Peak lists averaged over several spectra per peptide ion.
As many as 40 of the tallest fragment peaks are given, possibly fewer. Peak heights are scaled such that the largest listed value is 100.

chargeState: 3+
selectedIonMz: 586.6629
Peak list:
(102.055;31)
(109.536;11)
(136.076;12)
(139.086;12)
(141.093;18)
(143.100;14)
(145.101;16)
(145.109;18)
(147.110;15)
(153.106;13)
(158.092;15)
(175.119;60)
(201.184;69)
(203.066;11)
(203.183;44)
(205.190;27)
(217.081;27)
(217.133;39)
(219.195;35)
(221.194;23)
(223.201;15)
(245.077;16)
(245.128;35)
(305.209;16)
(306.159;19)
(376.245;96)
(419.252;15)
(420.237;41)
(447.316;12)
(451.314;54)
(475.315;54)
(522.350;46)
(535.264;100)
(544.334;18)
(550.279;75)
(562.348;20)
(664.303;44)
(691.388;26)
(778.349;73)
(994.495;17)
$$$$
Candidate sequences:
- (itraq8)-AVSETSDELAK(itraq8) (prob. 99%)
Modified residues: an iTRAQ 8-plex tag on the N-terminus and an iTRAQ 8-plex tag on K11; Theoretical neutral mass: 1756.9668 Da; Share of listed intensity explained: 30%; Cleavages seen: 7 of 10; Protein: Chlorophyll a-b binding protein CP26, chloroplastic (LHCB5, Q9XF89); Position in protein: 51-61; Stretches of unproven order: T5-D7, E8-L9
Fragment matches: 102.06 [Imm-E]; 305.21 [cleaved tag]; 376.25 [b1+]; 447.32 [a2+]; 451.31 [y1+]; 475.32 [b2+]; 522.35 [y2+]; 544.33 [b3-H2O+]; 562.35 [b3+]; 691.39 [b4+]; 994.50 [b7+]

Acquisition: The sample was taken from Arabidopsis thaliana. Fragmentation type: HCD.